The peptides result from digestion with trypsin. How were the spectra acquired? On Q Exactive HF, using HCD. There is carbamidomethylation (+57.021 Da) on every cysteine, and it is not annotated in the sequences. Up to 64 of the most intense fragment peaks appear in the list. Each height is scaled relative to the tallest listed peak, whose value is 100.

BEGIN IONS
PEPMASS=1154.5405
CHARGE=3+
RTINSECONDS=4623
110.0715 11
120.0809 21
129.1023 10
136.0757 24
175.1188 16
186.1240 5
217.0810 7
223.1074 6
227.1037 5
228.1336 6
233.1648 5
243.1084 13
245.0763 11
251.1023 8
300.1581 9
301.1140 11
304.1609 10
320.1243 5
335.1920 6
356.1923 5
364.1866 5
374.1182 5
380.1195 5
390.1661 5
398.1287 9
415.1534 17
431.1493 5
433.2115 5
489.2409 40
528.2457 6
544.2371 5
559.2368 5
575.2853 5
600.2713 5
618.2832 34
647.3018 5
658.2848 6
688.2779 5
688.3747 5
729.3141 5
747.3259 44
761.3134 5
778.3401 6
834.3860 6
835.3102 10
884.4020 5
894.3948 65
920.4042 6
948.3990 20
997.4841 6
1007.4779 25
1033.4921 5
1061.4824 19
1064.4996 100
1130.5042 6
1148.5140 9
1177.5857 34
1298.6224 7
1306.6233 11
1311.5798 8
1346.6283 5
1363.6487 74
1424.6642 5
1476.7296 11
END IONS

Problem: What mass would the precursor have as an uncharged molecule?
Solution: The expression (m/z − 1.00728) × 3 evaluates to 3460.600 Da.

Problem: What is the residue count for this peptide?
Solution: Residue count: 30.

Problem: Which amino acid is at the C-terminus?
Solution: Residue: arginine (R).

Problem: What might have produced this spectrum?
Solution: DEEGKEM(+15.99)ILSYLNQGDFIGELGLFEEGQER
Chance of being right: 99%

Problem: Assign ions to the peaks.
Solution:
1064.4996,y9
1363.6487,y12
894.3948,y7
747.3259,y6
489.2409,y4
1177.5857,y10
618.2832,y5
1007.4779,y8
136.0757,immonium Y
120.0809,immonium F
948.3990,b8
1061.4824,b9
415.1534,int(NQGD)
175.1188,y1
243.1084,int(NQ)
1476.7296,y13
1306.6233,y11
301.1140,int(QGD)
245.0763,b2
835.3102,b7
304.1609,y2
1148.5140,b10
251.1023,int(SY)
1311.5798,b11
217.0810,a2
920.4042,a8
997.4841,b9-CH4SO
1130.5042,b10-H2O
223.1074,int(SY-CO)
228.1336,int(LN)
390.1661,int(EM(+15.99)I)
688.2779,b6
1424.6642,b12
320.1243,int(GDF)
356.1923,int(LNQ)
364.1866,int(LSY)
186.1240,int(GK)
559.2368,b5
729.3141,y6-H2O
884.4020,b8-CH4SO
1346.6283,y12-NH3
1033.4921,a9
600.2713,y5-H2O
374.1182,b3

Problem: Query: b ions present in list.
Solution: b2, b3, b5, b6, b7, b8, b9, b10, b11 and b12.

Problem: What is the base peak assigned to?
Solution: m/z 1064.4996 represents y9, namely the last 9 residues (GLFEEGQER), charge 1+.